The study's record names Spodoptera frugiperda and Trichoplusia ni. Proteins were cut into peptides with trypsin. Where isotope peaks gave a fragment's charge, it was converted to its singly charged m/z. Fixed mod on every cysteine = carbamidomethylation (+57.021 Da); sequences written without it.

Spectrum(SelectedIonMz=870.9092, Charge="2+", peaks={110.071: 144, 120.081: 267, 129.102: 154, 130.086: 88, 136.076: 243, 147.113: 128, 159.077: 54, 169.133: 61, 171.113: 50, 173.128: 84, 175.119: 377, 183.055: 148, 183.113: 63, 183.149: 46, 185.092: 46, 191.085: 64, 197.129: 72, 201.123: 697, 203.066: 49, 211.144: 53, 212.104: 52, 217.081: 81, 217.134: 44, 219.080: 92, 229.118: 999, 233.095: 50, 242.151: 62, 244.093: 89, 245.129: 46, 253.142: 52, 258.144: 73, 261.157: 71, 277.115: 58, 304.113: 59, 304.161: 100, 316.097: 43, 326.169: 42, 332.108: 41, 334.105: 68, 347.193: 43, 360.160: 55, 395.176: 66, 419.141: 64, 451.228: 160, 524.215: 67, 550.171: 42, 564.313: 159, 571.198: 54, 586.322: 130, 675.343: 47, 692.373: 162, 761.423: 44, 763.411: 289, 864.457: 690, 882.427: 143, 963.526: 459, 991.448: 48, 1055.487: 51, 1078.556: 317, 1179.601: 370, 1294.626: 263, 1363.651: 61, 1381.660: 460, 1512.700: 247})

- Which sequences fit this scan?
  VEMSDTDVTAQLFER (confidence 0.99)

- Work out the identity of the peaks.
  b2: 229.12
a2: 201.12
y7: 864.46
y12: 1381.66
y8: 963.53
y1: 175.12
y10: 1179.60
y9: 1078.56
y6: 763.41
imm F: 120.08
y11: 1294.63
y13: 1512.70
y5: 692.37
y3: 451.23
y4: 564.31
y2: 304.16
internal MS: 219.08
internal DT: 217.08
internal MSD: 334.11
internal SDTD: 419.14
internal MS-CO: 191.09
internal QL: 242.15
y12-H2O: 1363.65
internal SDT: 304.11
b3: 360.16
internal SD: 203.07
y5-NH3: 675.34
internal MSD-H2O: 316.10
internal DTD: 332.11

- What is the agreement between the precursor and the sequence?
  Theoretical m/z = 870.9091, thus error = +0.1 ppm.

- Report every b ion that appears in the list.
  b2 and b3.

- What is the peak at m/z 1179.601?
  The peak at m/z 1179.601 belongs to y10, i.e. the last 10 residues (TDVTAQLFER), charge 1+.